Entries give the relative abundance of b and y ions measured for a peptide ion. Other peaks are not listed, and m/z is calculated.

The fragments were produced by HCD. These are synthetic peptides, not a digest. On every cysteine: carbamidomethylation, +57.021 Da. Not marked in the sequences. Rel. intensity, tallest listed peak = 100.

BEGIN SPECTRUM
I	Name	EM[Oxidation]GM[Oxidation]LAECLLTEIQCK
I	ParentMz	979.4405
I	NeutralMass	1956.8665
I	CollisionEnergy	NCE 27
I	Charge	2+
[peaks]
- [1364.655,100] = y11
- [1293.618,97] = y10
- [778.376,81] = y6
- [1164.575,76] = y9
- [891.460,58] = y7
- [677.329,43] = y5
- [1477.739,43] = y12
- [307.143,41] = y2
- [435.202,39] = y3
- [1004.544,27] = y8
- [1681.796,17] = y14
- [665.263,15] = b6
- [277.085,14] = b2
- [481.142,13] = b4
- [594.226,12] = b5
- [1067.421,9] = b9
- [794.306,8] = b7
- [1180.505,7] = b10
- [147.113,6] = y1
- [334.107,6] = b3
- [841.402,6] = y14++
- [914.919,3] = y15++
- [954.337,3] = b8
- [1281.552,3] = b11
- [812.891,2] = y13++
END SPECTRUM

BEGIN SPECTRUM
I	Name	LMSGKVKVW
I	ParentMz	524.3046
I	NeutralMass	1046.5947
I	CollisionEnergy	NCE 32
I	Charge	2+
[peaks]
- [803.477,100] = y7
- [205.097,51] = y1
- [402.242,49] = y7++
- [467.763,49] = y8++
- [245.132,31] = b2
- [432.261,24] = y3
- [843.512,23] = b8
- [934.518,22] = y8
- [616.349,16] = b6
- [716.445,16] = y6
- [304.166,15] = y2
- [531.329,14] = y4
- [744.444,11] = b7
- [358.726,6] = y6++
- [517.280,6] = b5
- [659.424,6] = y5
- [332.164,5] = b3
- [422.260,5] = b8++
- [330.216,3] = y5++
END SPECTRUM

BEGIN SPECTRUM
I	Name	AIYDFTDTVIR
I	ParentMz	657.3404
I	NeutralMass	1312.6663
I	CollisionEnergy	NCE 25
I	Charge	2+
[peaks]
- [1129.552,100] = y9
- [966.489,62] = y8
- [185.128,61] = b2
- [851.462,53] = y7
- [704.394,52] = y6
- [565.280,42] = y9++
- [603.346,23] = y5
- [463.219,13] = b4
- [488.319,12] = y4
- [348.192,10] = b3
- [175.119,8] = y1
- [288.203,7] = y2
- [426.235,6] = y7++
- [610.287,5] = b5
- [387.271,4] = y3
- [621.822,2] = y10++
- [711.335,2] = b6
END SPECTRUM

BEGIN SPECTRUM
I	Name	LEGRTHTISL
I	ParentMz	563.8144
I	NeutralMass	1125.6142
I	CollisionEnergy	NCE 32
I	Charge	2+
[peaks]
- [398.209,100] = b7++
- [498.267,47] = b9++
- [219.134,37] = y2
- [694.363,34] = b6
- [347.685,27] = b6++
- [454.751,25] = b8++
- [795.411,21] = b7
- [884.495,18] = y8
- [507.272,16] = y9++
- [908.495,16] = b8
- [243.134,11] = b2
- [132.102,10] = y1
- [1013.537,9] = y9
END SPECTRUM

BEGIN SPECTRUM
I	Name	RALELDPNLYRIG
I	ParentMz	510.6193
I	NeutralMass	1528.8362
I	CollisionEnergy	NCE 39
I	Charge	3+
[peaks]
- [698.383,100] = b6
- [470.272,91] = b4
- [508.288,53] = y4
- [735.415,51] = y6
- [621.372,43] = y5
- [832.468,29] = y7
- [583.356,28] = b5
- [341.230,21] = b3
- [345.224,14] = y3
- [909.479,9] = b8
- [416.737,8] = y7++
- [189.123,6] = y2
- [228.146,5] = b2
END SPECTRUM

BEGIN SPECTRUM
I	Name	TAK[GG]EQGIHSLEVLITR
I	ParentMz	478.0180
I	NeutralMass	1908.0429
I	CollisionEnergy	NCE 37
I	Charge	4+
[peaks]
- [389.251,100] = y3
- [502.335,48] = y4
- [276.167,47] = y2
- [175.119,27] = y1
- [415.230,16] = b3
- [654.831,12] = b11++
- [173.092,10] = b2
- [601.403,8] = y5
- [533.767,6] = b9++
- [590.309,6] = b10++
- [490.251,5] = b8++
- [544.273,3] = b4
- [842.437,3] = b7
- [930.562,3] = y8
- [979.496,3] = b8
- [195.129,2] = y3++
- [251.671,2] = y4++
- [672.331,2] = b5
- [704.365,2] = b12++
- [730.446,2] = y6
- [1308.654,2] = b11
- [729.353,1] = b6
- [843.530,1] = y7
- [1066.528,1] = b9
- [1179.612,1] = b10
END SPECTRUM

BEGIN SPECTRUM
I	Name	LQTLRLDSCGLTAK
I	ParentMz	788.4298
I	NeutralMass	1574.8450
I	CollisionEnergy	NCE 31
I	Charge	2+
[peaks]
- [319.198,100] = y3
- [218.150,90] = y2
- [840.494,84] = b7
- [1257.662,83] = b11
- [147.113,81] = y1
- [1144.578,78] = b10
- [736.366,55] = y7
- [1358.710,51] = b12
- [242.150,49] = b2
- [1429.747,48] = b13
- [679.858,38] = b12++
- [572.793,34] = b10++
- [1087.556,25] = b9
- [1334.710,23] = y12
- [489.303,19] = y5
- [612.383,19] = b5
- [927.526,19] = b8
- [731.888,18] = y13++
- [343.198,17] = b3
- [629.335,14] = b11++
- [964.477,14] = y9
- [715.377,13] = b13++
- [851.393,13] = y8
- [667.858,12] = y12++
- [649.334,10] = y6
- [432.282,9] = y4
- [725.467,6] = b6
- [1120.578,6] = y10
- [544.282,5] = b9++
- [1233.662,5] = y11
- [617.335,4] = y11++
END SPECTRUM

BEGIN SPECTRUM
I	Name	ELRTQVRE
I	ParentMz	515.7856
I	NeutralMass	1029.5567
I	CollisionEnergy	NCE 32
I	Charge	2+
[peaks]
- [451.264,100] = y7++
- [442.259,14] = b7++
- [632.336,9] = y5
- [304.162,4] = y2
- [531.289,4] = y4
- [628.341,4] = b5
- [727.410,4] = b6
- [148.060,2] = y1
- [394.722,2] = y6++
- [399.235,2] = b3
- [403.230,2] = y3
END SPECTRUM

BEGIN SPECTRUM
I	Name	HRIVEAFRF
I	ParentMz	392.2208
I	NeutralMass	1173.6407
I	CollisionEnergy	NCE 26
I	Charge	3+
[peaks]
- [540.293,100] = y4
- [669.336,83] = y5
- [318.185,82] = b5++
- [519.298,59] = y8++
- [253.664,52] = b4++
- [469.256,47] = y3
- [353.703,28] = b6++
- [204.129,22] = b3++
- [506.320,19] = b4
- [407.251,18] = b3
- [166.086,17] = y1
- [294.167,16] = b2
- [322.187,16] = y2
- [635.362,14] = b5
- [768.404,13] = y6
- [147.587,12] = b2++
- [706.399,7] = b6
- [881.488,6] = y7
- [270.650,4] = y4++
- [427.238,4] = b7++
- [505.288,3] = b8++
- [235.132,2] = y3++
END SPECTRUM

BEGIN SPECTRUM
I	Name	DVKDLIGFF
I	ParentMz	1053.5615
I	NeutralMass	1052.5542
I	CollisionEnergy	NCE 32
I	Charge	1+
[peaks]
- [458.225,100] = b4
- [571.309,77] = b5
- [684.393,24] = b6
- [343.198,19] = b3
- [888.483,8] = b8
- [215.103,6] = b2
- [839.466,6] = y7
- [313.155,5] = y2
- [741.414,5] = b7
- [166.086,2] = y1
- [483.260,2] = y4
END SPECTRUM